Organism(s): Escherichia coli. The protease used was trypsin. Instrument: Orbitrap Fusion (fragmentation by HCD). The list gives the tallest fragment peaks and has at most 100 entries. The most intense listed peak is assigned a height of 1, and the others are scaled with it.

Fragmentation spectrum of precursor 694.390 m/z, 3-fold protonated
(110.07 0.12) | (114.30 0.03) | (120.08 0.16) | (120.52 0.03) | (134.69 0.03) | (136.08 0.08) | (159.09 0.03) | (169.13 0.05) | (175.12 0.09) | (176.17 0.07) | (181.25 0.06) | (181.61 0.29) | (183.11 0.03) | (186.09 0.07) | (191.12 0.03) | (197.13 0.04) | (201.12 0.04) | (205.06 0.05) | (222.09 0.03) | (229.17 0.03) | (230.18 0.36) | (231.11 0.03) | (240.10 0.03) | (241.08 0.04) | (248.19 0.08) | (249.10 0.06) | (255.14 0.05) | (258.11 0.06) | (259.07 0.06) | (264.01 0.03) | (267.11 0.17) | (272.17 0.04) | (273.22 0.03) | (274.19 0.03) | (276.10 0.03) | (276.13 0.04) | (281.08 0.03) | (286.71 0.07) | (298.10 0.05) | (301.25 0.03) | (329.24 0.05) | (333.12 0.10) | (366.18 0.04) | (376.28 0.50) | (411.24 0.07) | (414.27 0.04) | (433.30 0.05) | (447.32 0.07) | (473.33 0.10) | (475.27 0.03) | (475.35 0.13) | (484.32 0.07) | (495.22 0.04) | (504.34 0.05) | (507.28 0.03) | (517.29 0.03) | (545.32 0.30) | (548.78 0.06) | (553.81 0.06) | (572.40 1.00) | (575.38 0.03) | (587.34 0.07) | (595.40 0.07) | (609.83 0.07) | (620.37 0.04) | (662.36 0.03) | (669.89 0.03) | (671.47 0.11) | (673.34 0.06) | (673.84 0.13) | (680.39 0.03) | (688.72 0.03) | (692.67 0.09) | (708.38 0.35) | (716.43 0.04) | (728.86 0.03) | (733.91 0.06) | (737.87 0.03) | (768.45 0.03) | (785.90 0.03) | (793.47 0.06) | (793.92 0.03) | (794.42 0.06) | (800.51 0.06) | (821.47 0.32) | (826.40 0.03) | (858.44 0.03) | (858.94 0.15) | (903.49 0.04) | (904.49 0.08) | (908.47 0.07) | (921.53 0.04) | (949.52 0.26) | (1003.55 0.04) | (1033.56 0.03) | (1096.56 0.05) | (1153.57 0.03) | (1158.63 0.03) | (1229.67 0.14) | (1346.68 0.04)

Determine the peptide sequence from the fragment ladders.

The precursor ion at m/z 694.390 carries charge 3+, so its neutral mass is 2080.148 Da.

y series from the C-terminal end, starting value H2O + H+ (19.018):
y1 376.28: +357.26 = K(+229.16)
y2 475.35: +99.07 = V
y3 572.40: +97.05 = P
y4 671.47: +99.07 = V
y5 800.51: +129.04 = E
Intact peptide (MH+) less the final y ion: 1280.65 = an unassigned stretch

The b ladder begins at 1.007 (a proton) and is read from the N-terminus:
b1 329.24: +328.23 = V with the terminal +229.16
b3 545.32: +216.08 = a gap, perhaps D + T, or E + S
b4 708.38: +163.06 = Y
b5 821.47: +113.09 = L/I
b6 949.52: +128.05 = Q
b7 1096.56: +147.04 = M(+15.99)
b8 1153.57: +57.01 = G

Between the cleavages of b 1153.57 and y 800.51, by the precursor mass: 128.08 = Q

Result: (tmt)-V{216.08}YLQM(ox)GQEVPVK(tmt), incomplete where a mass is shown. Any L could be I.

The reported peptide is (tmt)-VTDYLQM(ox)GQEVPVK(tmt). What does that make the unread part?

- TD: calculated 216.075, observed 216.08
Calculated mass 2080.128 Da; observed 2080.148 Da.

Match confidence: 0.99
Fragment matches: 572.40 [y3], 376.28 [y1], 708.38 [b4], 821.47 [b5], 545.32 [b3], 949.52 [b6], 475.35 [y2], 671.47 [y4], 136.08 [imm(Y)], 286.71 [y3++], 800.51 [y5], 793.47 [a5], 329.24 [b1], 1096.56 [b7], 921.53 [a6], 1153.57 [b8], 688.72 [parent-NH3+++], 680.39 [a4], 301.25 [a1]